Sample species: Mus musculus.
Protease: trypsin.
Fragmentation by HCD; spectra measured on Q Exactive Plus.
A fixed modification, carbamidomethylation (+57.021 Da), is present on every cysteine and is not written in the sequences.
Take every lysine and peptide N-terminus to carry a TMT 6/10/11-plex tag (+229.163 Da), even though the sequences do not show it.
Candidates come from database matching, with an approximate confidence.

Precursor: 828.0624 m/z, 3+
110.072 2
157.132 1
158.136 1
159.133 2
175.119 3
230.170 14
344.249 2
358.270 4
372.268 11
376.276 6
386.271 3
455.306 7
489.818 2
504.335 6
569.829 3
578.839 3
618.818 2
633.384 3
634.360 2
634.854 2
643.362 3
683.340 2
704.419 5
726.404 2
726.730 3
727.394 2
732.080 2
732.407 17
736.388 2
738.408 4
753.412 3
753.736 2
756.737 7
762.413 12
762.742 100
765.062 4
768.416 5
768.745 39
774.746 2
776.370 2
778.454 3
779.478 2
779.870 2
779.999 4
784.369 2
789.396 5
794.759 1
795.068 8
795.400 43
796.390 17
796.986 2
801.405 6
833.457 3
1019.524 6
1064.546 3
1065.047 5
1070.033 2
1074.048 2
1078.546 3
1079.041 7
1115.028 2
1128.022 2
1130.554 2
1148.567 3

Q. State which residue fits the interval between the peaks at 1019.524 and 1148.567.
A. The residue mass of glutamate (E) is 129.043, which matches the gap of 129.043.

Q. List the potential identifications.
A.
* RKPS(ph)CS(ph)EGEEAEQK: firm

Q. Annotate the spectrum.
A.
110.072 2 ?
157.132 1 ?
158.136 1 ?
159.133 2 ?
175.119 3 ?
230.170 14 whole tag
344.249 2 ?
358.270 4 ?
372.268 11 b(2)^2+
376.276 6 y(1)
386.271 3 b(1)
455.306 7 b(4)-98^2+
489.818 2 ?
504.335 6 y(2)
569.829 3 ?
578.839 3 ?
618.818 2 b(6)-98^2+
633.384 3 y(3)
634.360 2 ?
634.854 2 ?
643.362 3 ?
683.340 2 b(7)-98^2+
704.419 5 y(4)
726.404 2 ?
726.730 3 ?
727.394 2 ?
732.080 2 ?
732.407 17 ?
736.388 2 ?
738.408 4 ?
753.412 3 ?
753.736 2 ?
756.737 7 ?
762.413 12 ?
762.742 100 ?
765.062 4 ?
768.416 5 ?
768.745 39 ?
774.746 2 ?
776.370 2 b(9)-98^2+
778.454 3 ?
779.478 2 ?
779.870 2 ?
779.999 4 ?
784.369 2 ?
789.396 5 ?
794.759 1 ?
795.068 8 ?
795.400 43 parent-98^3+
796.390 17 ?
796.986 2 ?
801.405 6 ?
833.457 3 y(5)
1019.524 6 y(7)
1064.546 3 ?
1065.047 5 ?
1070.033 2 ?
1074.048 2 ?
1078.546 3 ?
1079.041 7 ?
1115.028 2 ?
1128.022 2 ?
1130.554 2 y(8)-18
1148.567 3 y(8)

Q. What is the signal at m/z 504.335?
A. m/z 504.335 corresponds to y(2), i.e. the last 2 residues (QK), charge 1+.